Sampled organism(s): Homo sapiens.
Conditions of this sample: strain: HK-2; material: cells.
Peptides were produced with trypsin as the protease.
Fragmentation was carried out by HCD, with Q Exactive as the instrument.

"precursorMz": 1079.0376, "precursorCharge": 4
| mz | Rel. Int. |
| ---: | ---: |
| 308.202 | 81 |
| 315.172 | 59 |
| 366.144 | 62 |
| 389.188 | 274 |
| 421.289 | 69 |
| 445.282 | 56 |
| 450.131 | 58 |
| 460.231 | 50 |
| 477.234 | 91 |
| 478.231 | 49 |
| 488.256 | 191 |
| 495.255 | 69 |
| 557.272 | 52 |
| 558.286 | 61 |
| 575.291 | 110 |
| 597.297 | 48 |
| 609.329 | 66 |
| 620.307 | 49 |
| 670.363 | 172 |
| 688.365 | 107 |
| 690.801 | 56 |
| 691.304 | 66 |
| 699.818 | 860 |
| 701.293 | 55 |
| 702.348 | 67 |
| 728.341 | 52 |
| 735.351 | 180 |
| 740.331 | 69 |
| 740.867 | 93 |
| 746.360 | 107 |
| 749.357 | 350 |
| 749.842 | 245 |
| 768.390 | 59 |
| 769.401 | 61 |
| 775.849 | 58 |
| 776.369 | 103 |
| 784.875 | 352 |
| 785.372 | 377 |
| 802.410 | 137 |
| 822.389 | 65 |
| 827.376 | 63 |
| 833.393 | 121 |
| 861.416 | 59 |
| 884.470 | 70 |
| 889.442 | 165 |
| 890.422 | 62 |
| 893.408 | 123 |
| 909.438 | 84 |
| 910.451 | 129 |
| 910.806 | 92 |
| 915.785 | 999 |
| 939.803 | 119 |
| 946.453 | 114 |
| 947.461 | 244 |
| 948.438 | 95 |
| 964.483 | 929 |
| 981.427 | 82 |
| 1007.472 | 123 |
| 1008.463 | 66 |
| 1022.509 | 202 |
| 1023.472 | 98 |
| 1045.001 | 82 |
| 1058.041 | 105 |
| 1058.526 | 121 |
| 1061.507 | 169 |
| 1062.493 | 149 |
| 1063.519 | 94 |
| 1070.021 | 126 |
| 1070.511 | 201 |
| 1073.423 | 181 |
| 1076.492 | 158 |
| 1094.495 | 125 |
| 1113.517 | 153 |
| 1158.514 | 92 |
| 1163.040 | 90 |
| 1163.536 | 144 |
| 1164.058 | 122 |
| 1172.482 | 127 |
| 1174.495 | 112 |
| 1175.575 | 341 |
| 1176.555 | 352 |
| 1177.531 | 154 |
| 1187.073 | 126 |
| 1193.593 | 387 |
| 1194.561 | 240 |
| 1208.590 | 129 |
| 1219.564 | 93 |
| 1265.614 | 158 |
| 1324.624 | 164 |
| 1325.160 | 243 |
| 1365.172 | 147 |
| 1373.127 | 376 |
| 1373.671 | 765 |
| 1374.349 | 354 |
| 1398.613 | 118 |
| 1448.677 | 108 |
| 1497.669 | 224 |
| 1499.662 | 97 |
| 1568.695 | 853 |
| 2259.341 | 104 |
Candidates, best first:
- LTADAHHYLC(+57.02)TDVAPPLIVHNIQNGC(+57.02)HGPIC(+57.02)TEYAINK (very likely)
Chemical formula: C188H290N54O57S3; Mass error: +13.8 ppm; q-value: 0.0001; Source protein: Tyrosine-protein kinase JAK1 (JAK1, P23458); Species: Homo sapiens; Measured neutral mass: 4312.121 Da; Residues whose order the peaks leave open: L1-H7, C10-D12, P16-I18, N21-H27, P29-Y34, A35-K38
Peaks accounted for:
445.282: y4+
1208.590: y10+
1265.614: y11+ +G
1045.001: y18++
1113.517: y19++ +H
1163.040: y20++ +V
915.785: y24+++
746.360: b7+
909.438: b8+ +Y
1022.509: b9+ +L
1398.613: b12+ +C(+57.02)TD
699.818: b12++
1497.669: b13+ +V
749.357: b13++
1568.695: b14+ +A
784.875: b14++
833.393: b15++ +P
981.427: y8-NH3+
728.341: b7-H2O+
690.801: b12-H2O++
740.331: b13-H2O++
775.849: b14-H2O++
477.234: int. EYAI
691.304: b12-H2O++ iso1
785.372: b14++ iso1
1163.536: y20++ iso1